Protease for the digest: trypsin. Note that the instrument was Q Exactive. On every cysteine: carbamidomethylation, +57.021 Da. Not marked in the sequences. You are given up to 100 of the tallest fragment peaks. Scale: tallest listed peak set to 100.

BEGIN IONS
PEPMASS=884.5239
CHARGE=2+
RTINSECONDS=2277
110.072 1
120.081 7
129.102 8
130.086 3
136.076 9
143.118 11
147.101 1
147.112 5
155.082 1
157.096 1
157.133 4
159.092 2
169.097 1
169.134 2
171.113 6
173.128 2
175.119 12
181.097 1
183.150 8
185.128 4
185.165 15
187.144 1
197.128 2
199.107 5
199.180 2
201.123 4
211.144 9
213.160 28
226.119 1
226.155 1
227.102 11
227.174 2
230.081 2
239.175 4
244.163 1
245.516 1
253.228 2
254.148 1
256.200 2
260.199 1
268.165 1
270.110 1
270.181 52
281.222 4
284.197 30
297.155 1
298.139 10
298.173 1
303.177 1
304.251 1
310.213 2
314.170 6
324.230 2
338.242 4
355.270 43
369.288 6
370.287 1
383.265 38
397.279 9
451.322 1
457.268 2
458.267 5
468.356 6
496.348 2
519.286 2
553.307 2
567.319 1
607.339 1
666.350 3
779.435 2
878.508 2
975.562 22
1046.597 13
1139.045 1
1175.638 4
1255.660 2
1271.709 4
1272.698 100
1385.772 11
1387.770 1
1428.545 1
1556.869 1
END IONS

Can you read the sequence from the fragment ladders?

Charge 2+ and m/z 884.5239 put the neutral mass of the precursor at 1767.033 Da.

From the C-terminus, the y series, with water plus one proton (19.018) as its origin:
y1 175.119: +156.101 = R
y? 519.286: +344.167 = residues not identified by this step
y? 666.350: +147.064 = F
y? 779.435: +113.085 = L/I
y? 878.508: +99.073 = V
y? 975.562: +97.054 = P
y? 1046.597: +71.035 = A
y? 1175.638: +129.041 = possibly E
y? 1272.698: +97.060 = P
y? 1385.772: +113.074 = L/I
From the last y ion up to MH+: 382.27 = residues not identified by this step

We read the b series from the N-terminus, starting from a proton (1.007):
b2 213.160: +212.153 = possibly L/I + V (order not shown)
b3 270.181: +57.021 = G
b4 383.265: +113.084 = L/I
b5 496.348: +113.083 = L/I

Putting the steps together: (212.153 Da)GLLP(129.041 Da)APVLF(344.167 Da)R. This is not a full sequence. L is written for L/I.

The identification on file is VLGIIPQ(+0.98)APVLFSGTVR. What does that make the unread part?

212.153 = VL (calculated 212.152)
129.041 = Q(+0.98) (calculated 129.043)
344.167 = SGTV (calculated 344.170)
Peptide mass: 1767.029 Da (calculated).

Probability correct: 0.99
Fragment assignments:
F immonium	120.081
internal LG-CO	143.118
internal AP	169.097
internal PV-CO	169.134
internal LG	171.113
internal TV-CO	173.128
y1	175.119
internal IP-CO	183.150
a2	185.165
internal PV	197.128
internal PQ(+0.98)-CO	199.107
internal II-CO	199.180
internal TV	201.123
internal IP	211.144
b2	213.160
internal PQ(+0.98)	227.102
internal II	227.174
internal APV	268.165
b3	270.181
internal LGI	284.197
internal PQ(+0.98)A	298.139
internal PVL	310.213
internal IIP	324.230
a4	355.270
b4	383.265
internal LGII	397.279
a5	468.356
b5	496.348
y5	519.286
y6	666.350
y7	779.435
y8	878.508
y9	975.562
y10	1046.597
y11	1175.638
y12-NH3	1255.660
y12	1272.698
y13	1385.772